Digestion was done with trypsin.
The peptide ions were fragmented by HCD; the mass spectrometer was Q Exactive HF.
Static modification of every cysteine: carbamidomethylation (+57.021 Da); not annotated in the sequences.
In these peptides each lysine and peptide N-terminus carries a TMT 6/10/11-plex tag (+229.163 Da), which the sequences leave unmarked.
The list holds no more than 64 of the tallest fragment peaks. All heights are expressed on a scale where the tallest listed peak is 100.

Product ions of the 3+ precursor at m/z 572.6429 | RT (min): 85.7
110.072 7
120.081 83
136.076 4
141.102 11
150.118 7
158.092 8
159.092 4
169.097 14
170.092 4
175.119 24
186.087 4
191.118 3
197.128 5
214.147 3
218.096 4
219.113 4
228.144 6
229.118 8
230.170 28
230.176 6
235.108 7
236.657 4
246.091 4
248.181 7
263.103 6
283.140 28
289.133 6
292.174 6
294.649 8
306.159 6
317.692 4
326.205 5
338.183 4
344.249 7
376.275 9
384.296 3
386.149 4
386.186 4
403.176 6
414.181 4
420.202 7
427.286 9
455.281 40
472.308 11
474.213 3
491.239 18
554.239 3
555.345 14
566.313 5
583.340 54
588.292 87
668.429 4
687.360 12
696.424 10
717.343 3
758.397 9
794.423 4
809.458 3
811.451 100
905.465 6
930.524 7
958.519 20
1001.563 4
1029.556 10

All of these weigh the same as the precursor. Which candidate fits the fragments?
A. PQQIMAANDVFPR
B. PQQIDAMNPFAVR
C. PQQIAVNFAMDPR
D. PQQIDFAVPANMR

D fits best.

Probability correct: 0.99
Annotation: [(175.119, "y1"), (306.159, "y2"), (420.202, "y3"), (491.239, "y4"), (588.292, "y5"), (294.649, "y5 2+"), (687.360, "y6"), (758.397, "y7"), (905.465, "y8"), (455.281, "b2"), (583.340, "b3"), (696.424, "b4"), (811.451, "b5"), (958.519, "b6"), (1029.556, "b7"), (158.092, "y1-NH3"), (289.133, "y2-NH3"), (403.176, "y3-NH3"), (474.213, "y4-NH3"), (566.313, "b3-NH3"), (794.423, "b5-NH3"), (427.286, "a2"), (555.345, "a3"), (668.429, "a4"), (930.524, "a6"), (1001.563, "a7"), (141.102, "internal-PA-CO"), (169.097, "internal-PA"), (186.087, "internal-AN"), (191.118, "internal-FA-CO"), (197.128, "internal-VP"), (218.096, "internal-NM-CO"), (219.113, "internal-FA"), (229.118, "internal-ID"), (235.108, "internal-DF-CO"), (246.091, "internal-NM"), (263.103, "internal-DF"), (283.140, "internal-PAN"), (414.181, "internal-PANM"), (120.081, "immonium F"), (230.170, "intact tag")]